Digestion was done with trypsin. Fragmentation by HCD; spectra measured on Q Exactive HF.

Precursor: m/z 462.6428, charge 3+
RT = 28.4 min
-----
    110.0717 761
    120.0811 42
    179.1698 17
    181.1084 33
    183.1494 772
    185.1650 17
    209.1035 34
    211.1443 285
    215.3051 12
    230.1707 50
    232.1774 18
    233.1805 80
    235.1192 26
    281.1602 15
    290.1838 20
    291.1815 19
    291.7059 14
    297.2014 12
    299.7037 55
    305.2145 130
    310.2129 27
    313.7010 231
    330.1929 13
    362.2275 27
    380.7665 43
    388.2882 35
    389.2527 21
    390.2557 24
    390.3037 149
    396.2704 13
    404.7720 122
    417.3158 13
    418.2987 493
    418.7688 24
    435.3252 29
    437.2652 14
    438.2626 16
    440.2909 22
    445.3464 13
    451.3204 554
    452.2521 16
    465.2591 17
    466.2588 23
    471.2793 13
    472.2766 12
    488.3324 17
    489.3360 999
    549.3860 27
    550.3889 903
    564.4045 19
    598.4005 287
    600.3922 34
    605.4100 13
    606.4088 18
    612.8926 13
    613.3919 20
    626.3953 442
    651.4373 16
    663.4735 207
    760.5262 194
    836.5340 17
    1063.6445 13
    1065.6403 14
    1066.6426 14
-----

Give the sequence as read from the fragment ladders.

With a charge of 3+, the precursor at m/z 462.6428 amounts to 1384.907 Da as a neutral molecule.

y series, read from the C-terminus, starting from water plus a proton (19.018):
y1 451.3204: +432.3026 = K(+304.21)
y2 550.3889: +99.0685 = V
y3 663.4735: +113.0846 = L/I
y4 760.5262: +97.0527 = P
Step from the final y ion to the whole peptide (MH+): 625.39 = a gap that this step does not resolve

b series, read from the N-terminus, beginning at a proton (1.007):
b1 418.2987: +417.2914 = L/I with the terminal +304.21
b2 489.3360: +71.0373 = A
b3 626.3953: +137.0593 = H
b5 836.5340: +210.1387 = a gap that could be L/I + P
Whole peptide (MH+, less water) minus the last b ion: 531.37 = a gap that could be K(+304.21) + V

This spectrum was matched to [TMTpro]-IAHPIVK[TMTpro], which has a computed mass of 1384.905 Da. Caveat: nothing in these steps tells L from I.

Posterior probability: 99%
Fragment ions: imm(H) (110.0717); AH-CO internal (181.1084); PI-CO internal (183.1494); AH internal (209.1035); PI internal (211.1443); HP internal (235.1192); whole tag (305.2145); PIV internal (310.2129); b3 2+ (313.7010); b4 2+ (362.2275); y4 2+ (380.7665); a1 (390.3037); b1 (418.2987); b5 2+ (418.7688); y1 (451.3204); b2 (489.3360); y2 (550.3889); a3 (598.4005); b3 (626.3953); y3 (663.4735); y4 (760.5262); b5 (836.5340)